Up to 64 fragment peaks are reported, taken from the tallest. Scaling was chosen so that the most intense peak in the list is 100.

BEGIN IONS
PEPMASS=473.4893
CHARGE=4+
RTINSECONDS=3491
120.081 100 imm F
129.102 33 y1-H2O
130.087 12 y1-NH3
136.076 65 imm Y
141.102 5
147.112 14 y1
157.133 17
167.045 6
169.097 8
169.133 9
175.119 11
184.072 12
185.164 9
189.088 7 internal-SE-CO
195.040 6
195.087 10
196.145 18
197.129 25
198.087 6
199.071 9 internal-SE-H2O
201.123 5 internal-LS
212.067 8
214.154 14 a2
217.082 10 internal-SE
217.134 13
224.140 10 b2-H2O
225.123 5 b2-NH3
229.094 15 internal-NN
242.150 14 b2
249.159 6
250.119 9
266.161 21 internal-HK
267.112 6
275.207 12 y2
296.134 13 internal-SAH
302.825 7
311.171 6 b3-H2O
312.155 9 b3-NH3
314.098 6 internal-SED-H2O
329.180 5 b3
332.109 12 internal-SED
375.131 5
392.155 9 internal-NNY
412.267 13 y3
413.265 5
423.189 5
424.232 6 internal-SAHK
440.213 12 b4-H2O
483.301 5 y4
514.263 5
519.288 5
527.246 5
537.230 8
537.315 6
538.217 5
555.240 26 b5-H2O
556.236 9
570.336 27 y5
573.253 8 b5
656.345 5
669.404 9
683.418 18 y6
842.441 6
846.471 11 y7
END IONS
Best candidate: QLSEDPFNNYLSAHKK, probability 99%
Modifications: none
Formula: C84H127N23O27
Calculated mass: 1889.9272 Da
Precursor error: +0.5 ppm
Intensity explained: 66%
Backbone bonds with an ion: 10 of 15
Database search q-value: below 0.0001
Residues whose order the peaks leave open: Q1-L2, E4-D5, P6-N9

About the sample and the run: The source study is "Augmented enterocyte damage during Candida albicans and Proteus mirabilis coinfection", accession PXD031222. The study covers Candida albicans and Proteus mirabilis HI4320. Sample conditions: strain: HI4320; medium: KBM cell culture medium; treatment: none (unconditioned medium); time: 5 h. enzyme=trypsin. Tandem mass spectra were obtained on Q Exactive HF.